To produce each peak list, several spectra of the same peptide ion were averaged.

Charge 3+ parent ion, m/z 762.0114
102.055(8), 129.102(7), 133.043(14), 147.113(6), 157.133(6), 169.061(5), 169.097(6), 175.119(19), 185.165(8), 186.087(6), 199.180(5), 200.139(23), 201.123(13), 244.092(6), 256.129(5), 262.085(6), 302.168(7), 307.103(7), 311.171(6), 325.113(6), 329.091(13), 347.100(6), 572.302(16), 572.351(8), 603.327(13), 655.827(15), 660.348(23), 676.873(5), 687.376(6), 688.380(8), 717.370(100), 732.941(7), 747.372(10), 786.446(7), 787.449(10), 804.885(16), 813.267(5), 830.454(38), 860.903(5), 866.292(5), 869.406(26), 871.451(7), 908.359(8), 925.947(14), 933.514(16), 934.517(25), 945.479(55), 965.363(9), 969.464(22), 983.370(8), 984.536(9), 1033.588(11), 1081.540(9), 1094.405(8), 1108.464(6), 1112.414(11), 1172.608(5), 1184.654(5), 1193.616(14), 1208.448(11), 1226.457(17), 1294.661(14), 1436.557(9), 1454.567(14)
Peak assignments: 175.119 [y1 +R], 603.327 [y5], 302.168 [y5++], 660.348 [y6 +G], 717.370 [y7 +G], 830.454 [y8 +I], 945.479 [y9 +D], 1172.608 [y11 +NI], 747.372 [y14++ +AVE[Cation:Na]], 804.885 [y15++ +D], 869.406 [y16++ +E], 925.947 [y17++ +L], 969.464 [y18++ +S], 347.100 [b3 +EGC[Carbamidomethyl]], 1112.414 [b10], 1226.457 [b11 +N], 1454.567 [b13 +ID], 169.061 [b2-H2O], 329.091 [b3-H2O], 1094.405 [b10-H2O], 1208.448 [b11-H2O], 1436.557 [b13-H2O], 102.055 [a1], 201.123 [int(SL)], 256.129 [int(GPT)], 133.043 [Imm-C(cam)]
Hits:
  EGC[Carbamidomethyl]SLEDAVENIDIGGPTMVR with a sodium ion in place of a proton (+21.982 Da); the site is not settled	99%
Source protein: Bifunctional purine biosynthesis protein PurH (purH, P15639)
Location: 115-135

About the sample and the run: The biological source of the sample is Escherichia coli. Fragmentation method: HCD.